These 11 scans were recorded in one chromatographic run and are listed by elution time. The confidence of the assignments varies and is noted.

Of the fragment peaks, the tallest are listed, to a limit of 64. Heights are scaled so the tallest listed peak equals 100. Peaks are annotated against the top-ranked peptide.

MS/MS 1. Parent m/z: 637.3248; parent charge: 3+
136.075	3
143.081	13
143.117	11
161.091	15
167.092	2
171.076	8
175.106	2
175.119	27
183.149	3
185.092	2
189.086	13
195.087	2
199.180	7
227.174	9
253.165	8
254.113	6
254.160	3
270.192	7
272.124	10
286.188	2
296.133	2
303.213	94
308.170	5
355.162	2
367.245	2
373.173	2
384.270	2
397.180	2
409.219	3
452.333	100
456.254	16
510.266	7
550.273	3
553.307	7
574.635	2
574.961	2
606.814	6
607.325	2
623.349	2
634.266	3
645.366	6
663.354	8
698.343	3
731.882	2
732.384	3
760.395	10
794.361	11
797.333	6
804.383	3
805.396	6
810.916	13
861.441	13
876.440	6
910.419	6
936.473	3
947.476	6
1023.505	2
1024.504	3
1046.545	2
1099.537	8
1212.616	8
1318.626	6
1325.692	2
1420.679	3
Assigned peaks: imm Y = 136.08; a2 = 161.09; int. GH-CO = 167.09; b2-H2O = 171.08; y1 = 175.12; b2 = 189.09; int. GH = 195.09; int. LI-CO = 199.18; int. LI = 227.17; b3-H2O = 272.12; y2-NH3 = 286.19; int. TGH = 296.13; y2 = 303.21; int. GHL = 308.17; b4-H2O = 373.17; int. TTGH = 397.18; int. TGHL = 409.22; y9++ = 550.27; y10++ = 606.81; y6 = 645.37; y11++ = 663.35; b7 = 698.34; y12++ = 731.88; y12++ M+1 = 732.38; y13++ = 760.40; y7 = 794.36; b15++ = 804.38; y14++ = 810.92; y15++ = 861.44; y8 = 936.47; y9 = 1099.54; y10 = 1212.62; y11 = 1325.69
Interpretation: STTTGHLIYK[+14.0157]C[+45.9877]GGIDKR
Posterior probability: 0.90

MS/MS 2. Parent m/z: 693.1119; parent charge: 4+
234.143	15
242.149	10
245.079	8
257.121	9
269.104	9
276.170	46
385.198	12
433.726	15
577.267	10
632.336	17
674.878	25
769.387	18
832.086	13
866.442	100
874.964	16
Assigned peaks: y2 = 234.14; int. IQ = 242.15; int. QQ = 257.12; b2 = 276.17; y8++ = 385.20; y9++ = 433.73; b5 = 577.27; y7 = 632.34; y13++ = 674.88; y8 = 769.39; y9 = 866.44; y17++ = 874.96
Interpretation: FKDADESVKEGTILIQQPHGAAQASK at M+1
Posterior probability: 0.90

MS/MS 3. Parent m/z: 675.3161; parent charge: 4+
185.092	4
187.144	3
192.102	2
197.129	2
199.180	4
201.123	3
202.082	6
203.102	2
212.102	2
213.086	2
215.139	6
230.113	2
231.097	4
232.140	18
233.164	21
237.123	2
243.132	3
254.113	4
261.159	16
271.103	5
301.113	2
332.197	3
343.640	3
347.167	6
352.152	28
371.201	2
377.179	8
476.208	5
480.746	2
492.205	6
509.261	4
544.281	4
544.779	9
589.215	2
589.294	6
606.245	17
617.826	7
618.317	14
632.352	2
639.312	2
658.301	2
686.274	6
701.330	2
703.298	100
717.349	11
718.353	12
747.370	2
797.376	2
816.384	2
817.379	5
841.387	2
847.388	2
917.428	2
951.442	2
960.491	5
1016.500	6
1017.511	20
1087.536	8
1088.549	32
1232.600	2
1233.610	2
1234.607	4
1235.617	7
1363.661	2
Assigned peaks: b3 = 301.11; y6-NH3++ = 343.64; y6++ = 352.15; y3 = 377.18; y4 = 492.21; y5-NH3 = 589.22; y5 = 606.25; y6-NH3 = 686.27; y6 = 703.30; b13++ = 797.38; y7 = 816.38; y8 = 917.43; b10 = 1234.61; b11 = 1363.66
Interpretation: GNESDK[+114.0429]FTKIETESTTIPNDSDR
Posterior probability: 0.20
Alternatives: GNESDKFTK[+114.0429]IETESTTIPNDSDR (prob. 0.20)
Positional isomers that this scan does not fully resolve.

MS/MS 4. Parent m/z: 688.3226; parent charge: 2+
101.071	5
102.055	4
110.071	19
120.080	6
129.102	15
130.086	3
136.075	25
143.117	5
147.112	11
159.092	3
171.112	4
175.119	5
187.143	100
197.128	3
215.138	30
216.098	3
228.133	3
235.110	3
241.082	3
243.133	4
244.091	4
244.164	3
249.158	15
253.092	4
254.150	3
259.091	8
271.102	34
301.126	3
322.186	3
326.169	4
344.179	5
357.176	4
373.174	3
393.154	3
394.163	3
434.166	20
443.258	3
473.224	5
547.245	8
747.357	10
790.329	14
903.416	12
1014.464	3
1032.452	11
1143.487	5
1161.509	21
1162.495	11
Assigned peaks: imm E = 102.06; imm H = 110.07; imm Y = 136.08; a2 = 187.14; b2-H2O = 197.13; b2 = 215.14; int. NE-CO = 216.10; int. IN = 228.13; int. EE-H2O = 241.08; int. LE = 243.13; int. NE = 244.09; y2-H2O = 253.09; int. EE = 259.09; y2 = 271.10; int. YH = 301.13; b3-H2O = 326.17; b3 = 344.18; int. EIN = 357.18; y3 = 434.17; b4 = 473.22; y4 = 547.25; y6 = 790.33; y7 = 903.42; y8-H2O = 1014.46; y8 = 1032.45; y9-H2O = 1143.49; y9 = 1161.51
Interpretation: TLEEINELYHD
Posterior probability: 0.99

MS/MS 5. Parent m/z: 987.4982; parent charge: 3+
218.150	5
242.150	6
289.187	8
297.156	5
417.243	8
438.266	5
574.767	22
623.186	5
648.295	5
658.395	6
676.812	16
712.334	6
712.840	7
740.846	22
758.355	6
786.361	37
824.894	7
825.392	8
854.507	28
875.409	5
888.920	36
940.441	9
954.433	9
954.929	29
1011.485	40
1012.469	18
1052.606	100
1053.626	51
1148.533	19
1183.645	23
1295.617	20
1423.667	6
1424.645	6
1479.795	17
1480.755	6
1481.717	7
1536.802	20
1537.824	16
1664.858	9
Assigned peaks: y2 = 218.15; int. LQ = 242.15; y3 = 289.19; int. PAQ = 297.16; y4 = 417.24; int. PVLQ = 438.27; y6 = 658.40; b12++ = 712.84; b15++ = 825.39; y8 = 854.51; b17++ = 954.93; b8 = 1012.47; y10 = 1052.61; y11 = 1183.65; b12 = 1424.65; y14 = 1479.80; y15 = 1536.80; y17 = 1664.86
Interpretation: [+43.0058]-SLEREEPQHFGAGPAQMPTPVLQQAAK
Posterior probability: 0.30

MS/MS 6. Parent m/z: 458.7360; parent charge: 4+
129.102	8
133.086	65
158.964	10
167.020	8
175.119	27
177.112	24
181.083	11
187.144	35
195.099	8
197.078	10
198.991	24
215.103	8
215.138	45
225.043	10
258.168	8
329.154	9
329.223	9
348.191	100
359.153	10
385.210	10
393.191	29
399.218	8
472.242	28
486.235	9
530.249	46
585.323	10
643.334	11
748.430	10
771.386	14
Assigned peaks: y1 = 175.12; b6-H2O++ = 348.19; b3 = 359.15; y3 = 393.19; b4 = 472.24; y8++ = 486.24; y4 = 530.25; b5 = 585.32; y5 = 643.33; y6 = 771.39
Interpretation: DKDLLQFAEQIHSMR at M+1
Posterior probability: 0.99

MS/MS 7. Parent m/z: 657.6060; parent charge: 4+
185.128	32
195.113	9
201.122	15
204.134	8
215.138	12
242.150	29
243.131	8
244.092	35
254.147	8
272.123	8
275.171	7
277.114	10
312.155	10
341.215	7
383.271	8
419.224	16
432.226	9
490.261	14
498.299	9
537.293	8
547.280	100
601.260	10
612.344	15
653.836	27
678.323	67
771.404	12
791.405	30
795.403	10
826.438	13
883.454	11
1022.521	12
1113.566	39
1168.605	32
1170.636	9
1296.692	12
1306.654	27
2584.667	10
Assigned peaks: int. AL = 185.13; y2 = 204.13; int. TL = 215.14; int. VDG = 272.12; y3 = 275.17; b3 = 383.27; y5 = 419.22; y6 = 490.26; b4 = 498.30; y7 = 547.28; b5 = 612.34; y8 = 678.32; y9 = 791.41; b7 = 826.44; b8 = 883.45; b10 = 1168.61; b11 = 1296.69
Interpretation: RILN[+0.9840]NVDGWVKPGTLTALMGASGAGK
Posterior probability: 0.90
Alternatives: RILNN[+0.9840]VDGWVKPGTLTALMGASGAGK (prob. 0.10)
Positional isomers that this scan does not fully resolve.

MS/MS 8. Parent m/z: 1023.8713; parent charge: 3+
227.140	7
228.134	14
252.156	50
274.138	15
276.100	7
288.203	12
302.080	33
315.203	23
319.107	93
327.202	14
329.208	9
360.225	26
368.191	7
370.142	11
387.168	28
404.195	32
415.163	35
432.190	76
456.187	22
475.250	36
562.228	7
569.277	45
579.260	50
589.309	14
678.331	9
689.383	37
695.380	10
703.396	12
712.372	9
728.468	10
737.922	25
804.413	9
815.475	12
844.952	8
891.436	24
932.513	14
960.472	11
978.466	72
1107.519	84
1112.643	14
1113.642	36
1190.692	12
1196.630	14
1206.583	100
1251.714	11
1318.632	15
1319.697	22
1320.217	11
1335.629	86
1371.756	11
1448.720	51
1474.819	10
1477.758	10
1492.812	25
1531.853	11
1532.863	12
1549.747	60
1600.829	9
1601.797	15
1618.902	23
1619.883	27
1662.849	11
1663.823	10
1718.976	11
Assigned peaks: b2-NH3 = 302.08; b2 = 319.11; y3 = 360.23; b3-CH4SO = 368.19; a3 = 404.20; b3-NH3 = 415.16; b3 = 432.19; y4 = 475.25; b4-NH3 = 562.23; b4 = 579.26; b5 = 678.33; y6 = 689.38; b12-H2O++ = 695.38; y7 = 804.41; y8 = 891.44; b16++ = 932.51; y9-H2O = 960.47; y9 = 978.47; y10 = 1107.52; y22++ = 1196.63; y11 = 1206.58; y24++ = 1319.70; y12 = 1335.63; y13 = 1448.72; y14 = 1549.75; y15 = 1662.85
Interpretation: [+43.0058]-M[+15.9949]QIFVKTLTGKTITLEVESSDTIDNVK
Posterior probability: 0.75

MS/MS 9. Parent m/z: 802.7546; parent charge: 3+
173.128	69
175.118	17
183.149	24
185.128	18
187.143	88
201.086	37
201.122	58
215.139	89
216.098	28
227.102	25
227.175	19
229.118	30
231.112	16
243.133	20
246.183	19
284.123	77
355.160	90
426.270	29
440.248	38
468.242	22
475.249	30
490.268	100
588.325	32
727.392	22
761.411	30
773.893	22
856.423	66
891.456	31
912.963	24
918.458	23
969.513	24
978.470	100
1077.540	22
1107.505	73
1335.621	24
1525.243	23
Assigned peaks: y2 = 246.18; b3 = 284.12; b4 = 355.16; y4-CH4SO = 426.27; a5 = 440.25; b5 = 468.24; y4 = 490.27; y7 = 761.41; y15++ = 856.42; y16++ = 912.96; y17++ = 969.51
Interpretation: GPEAIILTGTFDDWKGTLPM[+15.9949]VK at M+1
Posterior probability: 0.90

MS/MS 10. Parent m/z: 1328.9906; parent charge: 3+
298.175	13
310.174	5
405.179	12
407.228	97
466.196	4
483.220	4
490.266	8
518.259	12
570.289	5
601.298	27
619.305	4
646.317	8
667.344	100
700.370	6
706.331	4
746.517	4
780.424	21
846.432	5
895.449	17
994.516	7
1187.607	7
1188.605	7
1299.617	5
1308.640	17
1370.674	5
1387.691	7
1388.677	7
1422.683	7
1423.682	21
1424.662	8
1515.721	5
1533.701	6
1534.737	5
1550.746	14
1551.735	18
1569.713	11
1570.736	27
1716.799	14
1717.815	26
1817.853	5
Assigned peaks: int. PVT = 298.18; y2 = 310.17; b4 = 405.18; y3 = 407.23; a5 = 490.27; b5 = 518.26; y4 = 570.29; int. PVTGYT = 619.31; b6 = 646.32; y5 = 667.34; y6 = 780.42; b8 = 846.43; y7 = 895.45; y8 = 994.52; b11 = 1187.61; b11 M+1 = 1188.61; y22++ = 1299.62; y11 = 1308.64; b13-NH3 = 1370.67; b13 = 1387.69; y12 = 1423.68; b14-NH3 = 1533.70; b14 = 1550.75; y13 = 1570.74; y14 = 1717.82
Interpretation: SLGM[+15.9949]IQSINNIEAYPVTGYTVFFN[+0.9840]GEQVDIPYPYK
Posterior probability: 0.85

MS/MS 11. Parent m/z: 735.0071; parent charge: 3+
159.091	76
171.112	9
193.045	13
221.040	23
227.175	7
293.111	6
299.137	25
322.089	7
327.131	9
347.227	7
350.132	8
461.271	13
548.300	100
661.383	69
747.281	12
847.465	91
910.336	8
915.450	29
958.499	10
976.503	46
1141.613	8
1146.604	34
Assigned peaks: imm W = 159.09; int. GL = 171.11; a2 = 193.05; b2 = 221.04; int. YE = 293.11; b3 = 322.09; y3 = 347.23; int. YEG = 350.13; y4 = 461.27; y5 = 548.30; y6 = 661.38; b8-H2O = 747.28; y7 = 847.47; b9-H2O = 910.34; y8-H2O = 958.50; y8 = 976.50; y10 = 1146.60
Interpretation: C[+45.9877]ATSGEGLYEGLEWLSNSLK
Posterior probability: 0.90

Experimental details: Sample origin: Saccharomyces cerevisiae. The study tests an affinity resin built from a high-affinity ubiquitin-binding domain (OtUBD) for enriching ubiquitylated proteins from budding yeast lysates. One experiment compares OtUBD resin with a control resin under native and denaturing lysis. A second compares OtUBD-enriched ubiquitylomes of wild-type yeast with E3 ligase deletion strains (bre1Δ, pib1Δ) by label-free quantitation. Conditions of this sample: material: whole cell lysate, affinity pulldown eluate; medium: YPD; time: mid-exponential phase. Digestion of the proteins employed trypsin. Data were collected on Q Exactive.